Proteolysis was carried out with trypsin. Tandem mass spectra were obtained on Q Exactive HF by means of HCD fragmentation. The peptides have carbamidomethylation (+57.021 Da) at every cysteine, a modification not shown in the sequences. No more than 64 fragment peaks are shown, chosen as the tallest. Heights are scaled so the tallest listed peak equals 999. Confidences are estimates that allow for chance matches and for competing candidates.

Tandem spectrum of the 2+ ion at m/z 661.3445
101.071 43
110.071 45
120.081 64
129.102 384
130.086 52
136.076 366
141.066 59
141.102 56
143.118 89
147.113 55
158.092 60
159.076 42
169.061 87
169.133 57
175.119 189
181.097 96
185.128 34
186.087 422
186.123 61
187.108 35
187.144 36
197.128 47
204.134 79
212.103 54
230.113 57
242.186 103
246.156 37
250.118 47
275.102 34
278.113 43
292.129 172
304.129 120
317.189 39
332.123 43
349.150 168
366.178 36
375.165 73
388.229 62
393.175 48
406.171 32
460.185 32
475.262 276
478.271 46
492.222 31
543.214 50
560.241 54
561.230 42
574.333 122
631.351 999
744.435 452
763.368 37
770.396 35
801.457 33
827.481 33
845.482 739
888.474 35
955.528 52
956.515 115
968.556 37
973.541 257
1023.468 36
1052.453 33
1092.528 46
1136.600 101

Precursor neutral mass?
Taking the proton mass 1.00728 off the m/z and then multiplying by 2 gives 1320.674 Da.

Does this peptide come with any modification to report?
No.

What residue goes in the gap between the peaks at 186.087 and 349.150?
Gap of 163.063 observed, consistent with residue mass 163.063 for tyrosine (Y).

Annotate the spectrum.
y1+ +R = 175.12, y2+ +A = 246.16, y3+ +A = 317.19, y4+ +A = 388.23, y5+ +S = 475.26, y6+ +V = 574.33, y7+ +G = 631.35, y8+ +I = 744.44, y9+ +T = 845.48, y10+ +Q = 973.54, y11+ +Y = 1136.60, b2+ +AN = 186.09, b3+ +Y = 349.15, y10-H2O+ = 955.53, y10-NH3+ = 956.52, y10-H2O++ = 478.27, b2-NH3+ = 169.06, b3-NH3+ = 332.12, b4-NH3+ = 460.19, b5-H2O+ = 560.24, b5-NH3+ = 561.23, a2+ = 158.09, SA-H2O internal = 141.07, SA internal = 159.08, VS internal = 187.11, QT-H2O internal = 212.10, QT internal = 230.11, NY-CO internal = 250.12, NY internal = 278.11, YQ internal = 292.13, YQT-H2O internal = 375.17, YQT internal = 393.18, NYQ internal = 406.17, imm(Q) = 101.07, imm(Y) = 136.08

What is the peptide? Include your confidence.
ANYQTIGVSAAAR (prob. 0.99)

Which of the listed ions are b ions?
b2 and b3.